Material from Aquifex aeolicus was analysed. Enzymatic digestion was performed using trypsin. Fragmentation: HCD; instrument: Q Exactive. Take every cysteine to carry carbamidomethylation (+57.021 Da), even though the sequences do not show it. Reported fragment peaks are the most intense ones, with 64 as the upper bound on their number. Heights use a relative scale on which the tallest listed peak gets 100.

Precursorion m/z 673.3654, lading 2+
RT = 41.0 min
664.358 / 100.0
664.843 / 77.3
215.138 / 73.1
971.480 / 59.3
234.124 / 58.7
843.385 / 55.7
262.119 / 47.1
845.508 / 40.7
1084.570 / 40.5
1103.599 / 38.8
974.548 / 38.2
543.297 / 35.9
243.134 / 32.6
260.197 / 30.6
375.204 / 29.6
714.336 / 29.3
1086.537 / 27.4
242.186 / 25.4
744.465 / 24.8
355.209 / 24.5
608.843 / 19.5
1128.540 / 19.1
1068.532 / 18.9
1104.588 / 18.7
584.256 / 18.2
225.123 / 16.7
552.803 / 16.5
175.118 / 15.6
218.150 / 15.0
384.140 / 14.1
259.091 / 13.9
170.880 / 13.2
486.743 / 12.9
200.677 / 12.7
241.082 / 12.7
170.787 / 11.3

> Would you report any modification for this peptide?
No, none to report.

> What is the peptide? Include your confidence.
#1 ELEETKEQVIK: 99%

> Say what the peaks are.
m/z 215.138: a2
m/z 225.123: b2-H2O
m/z 241.082: internal-EE-H2O
m/z 242.186: y2-H2O
m/z 243.134: b2
m/z 259.091: internal-EE
m/z 260.197: y2
m/z 543.297: y9-H2O^2
m/z 584.256: b5-H2O
m/z 608.843: y10^2
m/z 664.358: precursor-H2O^2
m/z 664.843: precursor-NH3^2
m/z 744.465: y6
m/z 845.508: y7
m/z 974.548: y8
m/z 1068.532: b9-H2O
m/z 1086.537: b9
m/z 1103.599: y9
Probable co-eluting peptide: NFLKETEEHAK, 2+, precursor 673.34. Ions: y2 218.150, b2 262.119, y3 355.209, b3 375.204, y7 843.385, y8 971.480, y9 1084.570, b9 1128.540